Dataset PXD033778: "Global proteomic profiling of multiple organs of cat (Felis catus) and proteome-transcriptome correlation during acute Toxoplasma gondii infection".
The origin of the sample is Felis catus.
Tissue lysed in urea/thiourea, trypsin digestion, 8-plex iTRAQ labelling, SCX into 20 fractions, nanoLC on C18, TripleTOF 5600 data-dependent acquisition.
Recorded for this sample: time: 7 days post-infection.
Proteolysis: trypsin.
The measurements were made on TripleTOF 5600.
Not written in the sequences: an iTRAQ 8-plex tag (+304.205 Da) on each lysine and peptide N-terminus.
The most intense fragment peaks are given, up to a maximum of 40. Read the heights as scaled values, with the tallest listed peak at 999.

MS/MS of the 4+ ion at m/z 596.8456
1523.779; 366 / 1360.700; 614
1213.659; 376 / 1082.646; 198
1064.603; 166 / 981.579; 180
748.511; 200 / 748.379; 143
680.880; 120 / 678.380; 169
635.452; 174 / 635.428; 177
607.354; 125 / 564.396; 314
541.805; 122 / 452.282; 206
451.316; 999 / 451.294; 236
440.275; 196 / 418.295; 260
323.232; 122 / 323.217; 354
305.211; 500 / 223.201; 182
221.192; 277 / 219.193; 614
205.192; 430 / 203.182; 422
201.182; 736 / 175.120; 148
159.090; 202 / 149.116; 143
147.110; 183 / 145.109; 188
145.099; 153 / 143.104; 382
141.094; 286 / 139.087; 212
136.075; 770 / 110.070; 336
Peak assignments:
* 451.316 = y1
* 564.396 = y2
* 635.428 = y3
* 748.511 = y4
* 981.579 = b3
* 1082.646 = b4
* 1213.659 = b5
* 1360.700 = b6
* 1523.779 = b7
* 1064.603 = b4-H2O
* 136.075 = Y immonium
* 305.211 = cleaved tag
Peptide: KEDTMM(ox)YLLALK (confidence 0.75) / KEDTM(ox)MYLLALK (confidence 0.25)
The peaks do not settle the modification site.
From protein: Microsomal triglyceride transfer protein large subunit (MTTP, A0ABI7ZNJ9)
Residues: 467-478
Neutral mass: 2383.353 Da